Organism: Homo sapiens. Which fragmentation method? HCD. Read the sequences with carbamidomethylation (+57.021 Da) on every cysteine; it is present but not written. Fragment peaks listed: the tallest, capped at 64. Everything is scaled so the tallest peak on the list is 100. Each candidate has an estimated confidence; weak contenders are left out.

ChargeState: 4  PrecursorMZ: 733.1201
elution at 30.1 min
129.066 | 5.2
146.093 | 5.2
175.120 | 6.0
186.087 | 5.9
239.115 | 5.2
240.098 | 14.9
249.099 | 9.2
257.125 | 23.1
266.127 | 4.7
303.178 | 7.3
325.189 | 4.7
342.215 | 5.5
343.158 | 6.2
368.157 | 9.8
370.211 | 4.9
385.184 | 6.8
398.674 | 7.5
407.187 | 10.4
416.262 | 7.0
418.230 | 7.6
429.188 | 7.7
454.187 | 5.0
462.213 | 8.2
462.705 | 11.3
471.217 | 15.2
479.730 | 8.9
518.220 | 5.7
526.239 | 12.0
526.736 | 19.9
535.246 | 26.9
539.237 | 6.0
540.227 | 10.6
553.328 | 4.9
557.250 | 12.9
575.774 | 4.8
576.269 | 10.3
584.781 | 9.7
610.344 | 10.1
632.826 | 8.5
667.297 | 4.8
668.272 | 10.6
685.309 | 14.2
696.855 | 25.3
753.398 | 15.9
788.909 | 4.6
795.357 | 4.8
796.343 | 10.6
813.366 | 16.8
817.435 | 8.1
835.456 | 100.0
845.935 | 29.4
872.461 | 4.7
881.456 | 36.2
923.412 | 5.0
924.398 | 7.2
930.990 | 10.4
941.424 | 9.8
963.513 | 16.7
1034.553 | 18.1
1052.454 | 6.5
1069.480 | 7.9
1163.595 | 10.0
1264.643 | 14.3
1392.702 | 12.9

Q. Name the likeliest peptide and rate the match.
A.
- QHYQQQQQVAGGALGATEAQPQGHLQR [99%]

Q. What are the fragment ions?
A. 129.066 int(AG), 175.120 y_1, 186.087 int(QG), 249.099 b_2-NH3, 257.125 int(QQ), 266.127 b_2, 303.178 y_2, 343.158 b_5 2+, 385.184 int(QQQ), 398.674 b_6-NH3 2+, 407.187 b_6 2+, 416.262 y_3, 418.230 y_7 2+, 429.188 b_3, 462.213 b_7-H2O 2+, 462.705 b_7-NH3 2+, 471.217 b_7 2+, 526.239 b_8-H2O 2+, 526.736 b_8-NH3 2+, 535.246 b_8 2+, 539.237 b_4-H2O, 540.227 b_4-NH3, 557.250 b_4, 575.774 b_9-H2O 2+, 576.269 b_9-NH3 2+, 584.781 b_9 2+, 610.344 y_5, 632.826 y_11 2+, 667.297 b_5-H2O, 685.309 b_5, 696.855 y_13 2+, 753.398 y_14 2+, 788.909 y_15 2+, 795.357 b_6-H2O, 796.343 b_6-NH3, 813.366 b_6, 835.456 y_7, 845.935 y_17 2+, 881.456 y_18 2+, 923.412 b_7-H2O, 924.398 b_7-NH3, 930.990 y_19 2+, 941.424 b_7, 963.513 y_8, 1034.553 y_9, 1052.454 b_8-NH3, 1069.480 b_8, 1163.595 y_10, 1264.643 y_11, 1392.702 y_13

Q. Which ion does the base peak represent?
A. The ion y_7 gives the peak at m/z 835.456; it corresponds to the last 7 residues (PQGHLQR), charge 1+.

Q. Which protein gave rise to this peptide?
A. Class A basic helix-loop-helix protein 15 (BHLHA15, Q7RTS1), residues 151 to 177.